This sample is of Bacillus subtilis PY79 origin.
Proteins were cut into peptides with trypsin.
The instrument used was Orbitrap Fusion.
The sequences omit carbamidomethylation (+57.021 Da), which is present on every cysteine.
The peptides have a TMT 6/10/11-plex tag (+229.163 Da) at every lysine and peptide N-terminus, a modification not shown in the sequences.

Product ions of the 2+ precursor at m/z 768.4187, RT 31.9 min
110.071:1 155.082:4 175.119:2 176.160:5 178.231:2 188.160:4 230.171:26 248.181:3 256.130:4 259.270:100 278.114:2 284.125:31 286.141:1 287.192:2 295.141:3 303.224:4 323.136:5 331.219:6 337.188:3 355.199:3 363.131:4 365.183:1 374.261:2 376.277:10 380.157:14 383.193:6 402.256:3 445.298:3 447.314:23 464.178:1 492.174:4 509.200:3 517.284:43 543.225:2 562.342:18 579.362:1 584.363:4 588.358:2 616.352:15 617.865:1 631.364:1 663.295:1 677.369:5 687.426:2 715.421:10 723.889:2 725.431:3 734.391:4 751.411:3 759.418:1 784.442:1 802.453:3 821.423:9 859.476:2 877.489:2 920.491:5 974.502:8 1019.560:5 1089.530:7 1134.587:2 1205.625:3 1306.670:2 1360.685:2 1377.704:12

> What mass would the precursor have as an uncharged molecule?
1534.823 Da = 2 × (m/z − 1.00728).

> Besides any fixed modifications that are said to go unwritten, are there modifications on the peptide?
No, none to report.

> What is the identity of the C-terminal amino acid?
That is lysine (K).

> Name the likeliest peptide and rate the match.
TADVVSGDDAK (99%)

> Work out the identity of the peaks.
intact tag: 230.17
internal ADV: 286.14
a1: 303.22
b1: 331.22
a2: 374.26
y1: 376.28
b2: 402.26
y2: 447.31
b3: 517.28
y3: 562.34
a4: 588.36
b4: 616.35
y4: 677.37
a5: 687.43
b5: 715.42
y5: 734.39
precursor-H2O 2+: 759.42
b6-H2O: 784.44
b6: 802.45
y6: 821.42
b7: 859.48
y7: 920.49
b8: 974.50
y8: 1019.56
b9: 1089.53
y9: 1134.59
y10: 1205.63